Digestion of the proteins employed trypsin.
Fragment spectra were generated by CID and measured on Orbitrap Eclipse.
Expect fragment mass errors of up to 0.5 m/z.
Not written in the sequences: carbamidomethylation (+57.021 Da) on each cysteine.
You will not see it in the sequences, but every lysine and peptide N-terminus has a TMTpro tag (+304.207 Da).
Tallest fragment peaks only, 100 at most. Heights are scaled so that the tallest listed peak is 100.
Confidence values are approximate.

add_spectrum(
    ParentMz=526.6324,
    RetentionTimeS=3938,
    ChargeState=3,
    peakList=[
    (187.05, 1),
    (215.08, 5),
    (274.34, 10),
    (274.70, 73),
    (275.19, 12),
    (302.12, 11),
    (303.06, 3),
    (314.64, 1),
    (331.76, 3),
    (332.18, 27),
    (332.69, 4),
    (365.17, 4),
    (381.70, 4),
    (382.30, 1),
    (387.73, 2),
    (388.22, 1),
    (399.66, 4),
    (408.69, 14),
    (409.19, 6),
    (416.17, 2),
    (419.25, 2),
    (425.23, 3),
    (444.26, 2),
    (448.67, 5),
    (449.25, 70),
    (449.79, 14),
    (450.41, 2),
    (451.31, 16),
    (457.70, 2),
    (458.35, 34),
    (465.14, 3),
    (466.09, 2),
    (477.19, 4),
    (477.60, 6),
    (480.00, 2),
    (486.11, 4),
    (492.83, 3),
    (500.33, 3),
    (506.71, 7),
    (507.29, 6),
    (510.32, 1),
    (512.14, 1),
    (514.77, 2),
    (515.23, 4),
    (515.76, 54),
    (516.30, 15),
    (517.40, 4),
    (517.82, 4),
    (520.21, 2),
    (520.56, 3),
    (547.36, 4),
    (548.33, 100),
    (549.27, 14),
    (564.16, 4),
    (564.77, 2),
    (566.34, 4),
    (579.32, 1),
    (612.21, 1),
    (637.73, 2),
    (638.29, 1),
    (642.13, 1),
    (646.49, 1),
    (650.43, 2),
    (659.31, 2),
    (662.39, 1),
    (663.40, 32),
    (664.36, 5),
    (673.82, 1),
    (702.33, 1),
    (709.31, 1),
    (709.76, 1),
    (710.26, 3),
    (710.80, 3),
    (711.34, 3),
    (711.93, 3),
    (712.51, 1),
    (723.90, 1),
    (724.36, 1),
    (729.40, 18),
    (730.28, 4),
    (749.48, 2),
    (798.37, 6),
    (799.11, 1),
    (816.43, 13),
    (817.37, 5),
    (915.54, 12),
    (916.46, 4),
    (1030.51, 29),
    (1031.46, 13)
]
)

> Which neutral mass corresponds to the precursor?
(m/z − 1.00728) × 3 = 1576.875 Da.

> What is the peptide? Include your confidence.
NFYSVDPK (confidence 0.99)

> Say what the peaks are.
451.31 is y1, 548.33 is y2, 274.70 is y2^2, 663.40 is y3, 332.18 is y3^2, 381.70 is y4^2, 425.23 is y5^2, 566.34 is b2, 729.40 is b3, 816.43 is b4, 408.69 is b4^2, 915.54 is b5, 458.35 is b5^2, 1030.51 is b6, 515.76 is b6^2, 798.37 is b4-H2O, 449.25 is b5-H2O^2, 664.36 is y3 M+1, 730.28 is b3 M+1, 817.37 is b4 M+1, 916.46 is b5 M+1, 1031.46 is b6 M+1

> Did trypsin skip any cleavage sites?
None.